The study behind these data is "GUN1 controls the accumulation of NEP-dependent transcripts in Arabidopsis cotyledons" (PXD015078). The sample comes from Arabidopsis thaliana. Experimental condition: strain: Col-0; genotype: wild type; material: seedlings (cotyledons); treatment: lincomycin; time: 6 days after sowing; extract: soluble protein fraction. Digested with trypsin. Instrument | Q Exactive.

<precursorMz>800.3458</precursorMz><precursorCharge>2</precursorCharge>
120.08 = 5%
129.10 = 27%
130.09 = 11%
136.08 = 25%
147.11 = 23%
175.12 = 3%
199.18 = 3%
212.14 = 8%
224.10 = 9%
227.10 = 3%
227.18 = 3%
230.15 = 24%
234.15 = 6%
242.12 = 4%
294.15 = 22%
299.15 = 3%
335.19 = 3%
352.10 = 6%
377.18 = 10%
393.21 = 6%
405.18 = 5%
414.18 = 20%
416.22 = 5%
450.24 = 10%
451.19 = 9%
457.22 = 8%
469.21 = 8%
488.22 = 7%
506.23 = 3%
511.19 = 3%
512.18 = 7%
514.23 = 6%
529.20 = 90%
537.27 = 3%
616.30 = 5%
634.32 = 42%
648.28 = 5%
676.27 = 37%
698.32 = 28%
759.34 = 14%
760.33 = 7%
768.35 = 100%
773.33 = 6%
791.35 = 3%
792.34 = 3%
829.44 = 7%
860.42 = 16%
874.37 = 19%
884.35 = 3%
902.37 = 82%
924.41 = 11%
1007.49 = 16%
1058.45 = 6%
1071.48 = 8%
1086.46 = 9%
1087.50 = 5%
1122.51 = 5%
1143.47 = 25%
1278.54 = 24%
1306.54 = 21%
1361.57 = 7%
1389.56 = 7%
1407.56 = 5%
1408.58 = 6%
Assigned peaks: 120.08 imm. F | 129.10 y1-H2O | 130.09 y1-NH3 | 136.08 imm. Y | 147.11 y1 | 224.10 PSG-H2O internal | 227.10 PE internal | 230.15 y2-CH4SO | 242.12 PSG internal | 294.15 y2 | 299.15 b2 | 393.21 y3-CH4SO | 405.18 y7-H2O++ | 414.18 b3 | 450.24 y4-CH4SO | 457.22 y3 | 511.19 b4-H2O | 512.18 b4-NH3 | 514.23 y4 | 529.20 b4 | 537.27 y5-CH4SO | 634.32 y6-CH4SO | 648.28 a5 | 676.27 b5 | 698.32 y6 | 768.35 parent-CH4SO++ | 773.33 b6 | 791.35 parent-H2O++ | 860.42 y8-CH4SO | 874.37 a7 | 884.35 b7-H2O | 902.37 b7 | 924.41 y8 | 1007.49 y9-CH4SO | 1058.45 a9 | 1071.48 y9 | 1086.46 b9 | 1122.51 y10-CH4SO | 1143.47 b10 | 1278.54 a11 | 1306.54 b11
Peptide matches:
1. (fo)-RNDDFPEPSGYM(ox)K - 80%